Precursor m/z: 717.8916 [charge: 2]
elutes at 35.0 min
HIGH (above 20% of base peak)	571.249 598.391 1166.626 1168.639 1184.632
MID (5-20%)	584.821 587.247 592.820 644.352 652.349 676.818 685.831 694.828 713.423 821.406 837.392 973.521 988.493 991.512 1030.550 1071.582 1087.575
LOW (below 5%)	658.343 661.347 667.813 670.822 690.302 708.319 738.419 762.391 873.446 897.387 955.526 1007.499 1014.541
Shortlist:
1. LHPGGP[+15.9949]FDPLGLAK	0.70
Fragment assignments:
587.247	internal-PGGP[+15.9949]FD
592.820	y12++
598.391	y6
652.349	y13-H2O++
661.347	y13++
713.423	y7
837.392	b8
955.526	y9-H2O
973.521	y9
1030.550	y10
1087.575	y11
1166.626	y12-H2O
1184.632	y12

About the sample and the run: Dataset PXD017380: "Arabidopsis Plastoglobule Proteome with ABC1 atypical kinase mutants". Species: Arabidopsis thaliana. The sample: strain: Col-0; time: 2.5 weeks growth; medium: soil, 16 hour photoperiod. Digestion protease: trypsin. The spectra were recorded on Q Exactive.